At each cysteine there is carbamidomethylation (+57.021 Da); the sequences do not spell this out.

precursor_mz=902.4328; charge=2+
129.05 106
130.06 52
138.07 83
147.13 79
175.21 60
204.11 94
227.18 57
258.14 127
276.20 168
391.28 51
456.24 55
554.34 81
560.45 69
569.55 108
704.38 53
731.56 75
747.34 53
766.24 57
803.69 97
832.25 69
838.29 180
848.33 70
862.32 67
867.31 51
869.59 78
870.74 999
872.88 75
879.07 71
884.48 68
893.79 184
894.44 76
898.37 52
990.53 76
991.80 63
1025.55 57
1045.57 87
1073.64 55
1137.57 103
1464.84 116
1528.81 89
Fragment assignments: 147.13: y1 +K, 391.28: y3 +DE, 554.34: y4 +Y, 1073.64: y9, 731.56: b6, 990.53: b9 +TSA, 1137.57: b10 +M[+15.9949], 569.55: b10^2+, 1528.81: b13 +LYD, 258.14: y2-H2O, 867.31: y7-H2O, 129.05: a1 or y1-H2O, 276.20: y2 or a2, 893.79: parent-H2O^2+
Top candidate: RFEGLQTSAM[+15.9949]LYDEK (prob. 0.99)
Modifications: oxidation on M10
Elemental formula: C78H122N20O27S
Calculated mass: 1802.8509 Da
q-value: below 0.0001
Observed mass: 1802.851 Da
Stretches of unproven order: R1-Q6, T7-A9

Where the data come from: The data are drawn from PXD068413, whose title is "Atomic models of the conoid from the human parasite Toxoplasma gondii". In terms of species, the sample is from Toxoplasma gondii. The proteins were cleaved with trypsin. Instrument | Orbitrap Eclipse. MS2 resolution: low (0.5 m/z tolerance).